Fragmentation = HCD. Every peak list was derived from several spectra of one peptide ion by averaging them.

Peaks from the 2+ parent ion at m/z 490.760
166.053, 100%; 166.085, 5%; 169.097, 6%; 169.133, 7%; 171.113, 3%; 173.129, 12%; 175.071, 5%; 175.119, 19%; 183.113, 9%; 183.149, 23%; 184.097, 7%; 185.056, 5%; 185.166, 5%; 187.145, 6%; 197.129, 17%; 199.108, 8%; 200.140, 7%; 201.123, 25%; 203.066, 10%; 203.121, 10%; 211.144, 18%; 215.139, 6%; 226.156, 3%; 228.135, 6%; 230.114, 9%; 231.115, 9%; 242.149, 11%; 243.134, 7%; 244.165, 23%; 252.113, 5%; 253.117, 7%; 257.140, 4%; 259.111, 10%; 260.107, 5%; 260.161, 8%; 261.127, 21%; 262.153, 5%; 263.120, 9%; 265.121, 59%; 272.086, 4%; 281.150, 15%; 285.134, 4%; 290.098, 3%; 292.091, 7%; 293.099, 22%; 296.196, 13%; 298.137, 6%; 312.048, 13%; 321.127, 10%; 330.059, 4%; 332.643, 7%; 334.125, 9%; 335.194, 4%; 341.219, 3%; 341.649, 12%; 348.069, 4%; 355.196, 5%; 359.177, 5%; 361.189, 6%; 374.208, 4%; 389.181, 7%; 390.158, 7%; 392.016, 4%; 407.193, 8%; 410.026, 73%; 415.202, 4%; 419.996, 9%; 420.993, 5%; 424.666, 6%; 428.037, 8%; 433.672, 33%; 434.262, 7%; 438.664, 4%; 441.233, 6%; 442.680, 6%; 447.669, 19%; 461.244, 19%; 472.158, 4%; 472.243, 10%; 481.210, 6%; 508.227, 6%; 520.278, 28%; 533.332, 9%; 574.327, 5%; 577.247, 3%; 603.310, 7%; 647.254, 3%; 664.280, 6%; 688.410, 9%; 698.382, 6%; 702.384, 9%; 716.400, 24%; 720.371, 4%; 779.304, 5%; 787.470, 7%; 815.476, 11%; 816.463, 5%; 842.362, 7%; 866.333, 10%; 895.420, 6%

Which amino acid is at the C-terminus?
Methionine, i.e. M.

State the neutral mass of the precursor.
It comes to 979.505 Da, via (m/z − 1.00728) × 2.

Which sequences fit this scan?
KYDIPVVM[+15.9949] (confident)

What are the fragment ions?
166.053 = y1, 201.123 = y2-CH4SO, 265.121 = y2, 296.196 = internal PVV, 389.181 = b3-H2O, 407.193 = b3, 461.244 = y4, 520.278 = b4, 574.327 = y5, 688.410 = a6, 698.382 = b6-H2O, 716.400 = b6, 787.470 = a7, 815.476 = b7

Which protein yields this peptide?
Tryptophanase (tnaA, P0A853), residues 219 to 226.

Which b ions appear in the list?
b3, b4, b6 and b7.

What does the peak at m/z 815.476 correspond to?
The signal at m/z 815.476 is annotated b7: the first 7 residues (KYDIPVV), charge 1+.